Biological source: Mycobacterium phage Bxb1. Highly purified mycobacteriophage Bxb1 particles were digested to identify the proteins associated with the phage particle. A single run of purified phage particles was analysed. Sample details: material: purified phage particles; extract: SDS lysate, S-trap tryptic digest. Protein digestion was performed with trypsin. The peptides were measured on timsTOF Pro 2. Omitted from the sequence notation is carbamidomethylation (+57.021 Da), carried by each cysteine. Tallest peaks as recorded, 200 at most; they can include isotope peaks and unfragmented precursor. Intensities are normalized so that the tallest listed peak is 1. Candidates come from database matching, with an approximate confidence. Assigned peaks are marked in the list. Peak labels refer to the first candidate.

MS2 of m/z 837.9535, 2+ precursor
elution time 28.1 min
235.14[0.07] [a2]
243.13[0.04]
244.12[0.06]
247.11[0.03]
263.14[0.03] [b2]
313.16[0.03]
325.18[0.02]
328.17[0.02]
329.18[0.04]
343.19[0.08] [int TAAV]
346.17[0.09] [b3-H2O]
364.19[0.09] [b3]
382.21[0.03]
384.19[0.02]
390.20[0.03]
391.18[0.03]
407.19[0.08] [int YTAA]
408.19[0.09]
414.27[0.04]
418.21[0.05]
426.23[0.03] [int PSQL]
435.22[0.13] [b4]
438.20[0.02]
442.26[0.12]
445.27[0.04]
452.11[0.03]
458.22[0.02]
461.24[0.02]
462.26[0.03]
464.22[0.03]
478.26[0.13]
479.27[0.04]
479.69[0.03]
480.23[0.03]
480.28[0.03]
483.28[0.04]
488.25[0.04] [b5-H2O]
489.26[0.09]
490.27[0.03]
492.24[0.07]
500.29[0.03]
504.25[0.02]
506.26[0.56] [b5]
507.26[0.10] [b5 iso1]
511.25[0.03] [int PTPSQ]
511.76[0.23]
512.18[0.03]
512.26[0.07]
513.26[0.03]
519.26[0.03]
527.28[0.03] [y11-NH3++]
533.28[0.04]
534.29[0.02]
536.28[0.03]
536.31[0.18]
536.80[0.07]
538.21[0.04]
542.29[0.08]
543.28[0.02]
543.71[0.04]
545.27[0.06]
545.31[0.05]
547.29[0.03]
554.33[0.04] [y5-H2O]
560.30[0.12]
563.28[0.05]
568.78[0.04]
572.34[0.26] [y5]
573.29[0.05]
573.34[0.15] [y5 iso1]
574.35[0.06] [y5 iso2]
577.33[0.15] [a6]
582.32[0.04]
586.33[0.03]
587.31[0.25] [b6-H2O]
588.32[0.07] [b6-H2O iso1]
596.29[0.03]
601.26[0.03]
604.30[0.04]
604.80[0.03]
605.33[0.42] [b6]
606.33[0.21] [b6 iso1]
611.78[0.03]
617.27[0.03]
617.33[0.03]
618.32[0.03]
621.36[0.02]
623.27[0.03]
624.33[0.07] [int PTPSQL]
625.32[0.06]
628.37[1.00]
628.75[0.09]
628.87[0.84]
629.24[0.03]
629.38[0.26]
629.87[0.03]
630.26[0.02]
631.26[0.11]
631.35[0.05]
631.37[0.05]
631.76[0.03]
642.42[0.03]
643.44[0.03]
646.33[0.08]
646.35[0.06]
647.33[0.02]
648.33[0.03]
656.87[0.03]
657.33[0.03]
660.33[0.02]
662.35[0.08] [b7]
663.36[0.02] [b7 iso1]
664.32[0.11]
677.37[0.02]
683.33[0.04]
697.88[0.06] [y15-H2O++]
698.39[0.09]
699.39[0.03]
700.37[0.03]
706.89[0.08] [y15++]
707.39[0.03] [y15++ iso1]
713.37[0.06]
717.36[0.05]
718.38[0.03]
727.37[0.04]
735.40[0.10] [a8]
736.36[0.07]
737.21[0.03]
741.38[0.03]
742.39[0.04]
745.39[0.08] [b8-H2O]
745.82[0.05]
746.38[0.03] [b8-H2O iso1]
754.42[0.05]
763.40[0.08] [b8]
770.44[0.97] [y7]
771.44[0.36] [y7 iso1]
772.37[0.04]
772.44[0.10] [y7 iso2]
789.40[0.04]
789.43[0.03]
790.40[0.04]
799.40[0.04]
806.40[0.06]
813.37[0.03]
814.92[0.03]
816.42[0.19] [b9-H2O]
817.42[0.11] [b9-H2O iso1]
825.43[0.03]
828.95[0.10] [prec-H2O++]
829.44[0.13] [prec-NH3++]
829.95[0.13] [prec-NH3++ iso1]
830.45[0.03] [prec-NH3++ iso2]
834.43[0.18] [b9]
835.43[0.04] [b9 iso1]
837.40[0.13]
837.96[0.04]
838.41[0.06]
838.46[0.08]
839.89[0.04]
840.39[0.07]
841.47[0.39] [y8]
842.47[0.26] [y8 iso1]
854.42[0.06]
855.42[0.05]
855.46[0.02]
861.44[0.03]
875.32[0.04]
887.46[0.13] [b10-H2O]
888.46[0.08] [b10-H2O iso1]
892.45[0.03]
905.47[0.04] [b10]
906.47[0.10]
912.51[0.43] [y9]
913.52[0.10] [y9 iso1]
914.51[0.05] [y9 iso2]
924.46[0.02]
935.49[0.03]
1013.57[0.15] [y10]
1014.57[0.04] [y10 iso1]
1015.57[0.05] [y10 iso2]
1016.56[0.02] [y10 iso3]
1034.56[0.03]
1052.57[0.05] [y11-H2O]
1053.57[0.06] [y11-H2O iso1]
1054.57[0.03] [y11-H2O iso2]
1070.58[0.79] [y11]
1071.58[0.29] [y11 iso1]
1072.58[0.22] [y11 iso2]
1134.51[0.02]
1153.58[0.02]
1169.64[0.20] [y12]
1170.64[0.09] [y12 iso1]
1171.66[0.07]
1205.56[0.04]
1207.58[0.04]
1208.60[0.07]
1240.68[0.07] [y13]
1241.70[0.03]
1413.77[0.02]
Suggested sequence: VYTAAVGTAAPTPSQLK
Probability correct: 99%
PTMs: none
Molecular formula: C75H123N19O24
Mass error: -3.8 ppm
Intensity explained: 54%
Bond coverage: 10 of 16
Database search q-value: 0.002
From protein: Major tail protein (19, Q9B0A2)
Location: 16-32
Organism: Mycobacterium phage
Neutral mass: 1673.892 Da
Order not shown by the fragments: V1-Y2, P11-T12, P13-K17